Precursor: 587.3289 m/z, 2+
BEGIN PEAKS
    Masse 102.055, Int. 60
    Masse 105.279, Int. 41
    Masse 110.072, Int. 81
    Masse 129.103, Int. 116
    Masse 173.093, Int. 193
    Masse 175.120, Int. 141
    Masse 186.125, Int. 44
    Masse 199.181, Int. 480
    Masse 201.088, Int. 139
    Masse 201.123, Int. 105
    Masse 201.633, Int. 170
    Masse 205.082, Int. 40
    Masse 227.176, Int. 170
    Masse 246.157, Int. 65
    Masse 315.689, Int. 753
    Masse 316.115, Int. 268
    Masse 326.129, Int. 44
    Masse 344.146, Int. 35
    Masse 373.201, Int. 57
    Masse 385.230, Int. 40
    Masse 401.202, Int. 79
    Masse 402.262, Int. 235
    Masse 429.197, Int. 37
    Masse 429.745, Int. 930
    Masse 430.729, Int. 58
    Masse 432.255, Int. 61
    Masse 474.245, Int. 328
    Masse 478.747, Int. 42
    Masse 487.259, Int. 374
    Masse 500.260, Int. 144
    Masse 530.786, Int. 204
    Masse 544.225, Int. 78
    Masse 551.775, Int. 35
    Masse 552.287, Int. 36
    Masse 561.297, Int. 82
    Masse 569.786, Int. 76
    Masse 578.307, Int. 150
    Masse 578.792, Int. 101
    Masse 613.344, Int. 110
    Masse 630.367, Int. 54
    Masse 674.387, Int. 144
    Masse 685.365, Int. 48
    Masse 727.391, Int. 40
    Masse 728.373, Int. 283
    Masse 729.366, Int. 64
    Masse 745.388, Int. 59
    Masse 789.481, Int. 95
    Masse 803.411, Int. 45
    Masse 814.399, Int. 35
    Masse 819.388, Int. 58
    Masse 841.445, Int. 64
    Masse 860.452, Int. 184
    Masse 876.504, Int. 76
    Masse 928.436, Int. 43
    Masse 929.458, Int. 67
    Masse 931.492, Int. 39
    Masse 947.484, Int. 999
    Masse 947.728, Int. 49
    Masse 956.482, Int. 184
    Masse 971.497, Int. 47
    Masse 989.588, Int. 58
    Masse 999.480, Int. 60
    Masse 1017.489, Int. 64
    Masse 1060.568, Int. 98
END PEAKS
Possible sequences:
#1 LLSGEIEREK (prob. 99%)
Modified residues: none
Formula: C50H88N14O18
Precursor error: +2.7 ppm
Bond coverage: 6 of 9
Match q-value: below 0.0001
Organism: Nitratidesulfovibrio vulgaris
Measured neutral mass: 1172.643 Da
Fragment assignments:
- 432.255: y3 +REK
- 561.297: y4 +E
- 674.387: y5 +I
- 860.452: y7 +GE
- 430.729: y7++
- 947.484: y8 +S
- 474.245: y8++
- 1060.568: y9 +L
- 530.786: y9++
- 227.176: b2 +LL
- 129.103: y1-H2O
- 199.181: a2
- 102.055: immonium E
Probably mixed in: AEDIDIDRAR [z=2] - y1 175.120, b2 201.088, y2 246.157, b3 316.115, b4 429.197, b5 544.225, y5 630.367, b8 928.436, b9 999.480

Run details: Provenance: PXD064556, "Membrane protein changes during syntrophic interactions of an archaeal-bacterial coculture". Species in the dataset: Nitratidesulfovibrio vulgaris str. Hildenborough and Methanococcus maripaludis S2. Recorded for this sample: material: whole cells; medium: CCMA medium, anaerobic, 37 °C; time: stationary phase. Proteolytic enzyme: trypsin. Recorded with HCD fragmentation (instrument: Orbitrap Exploris 480).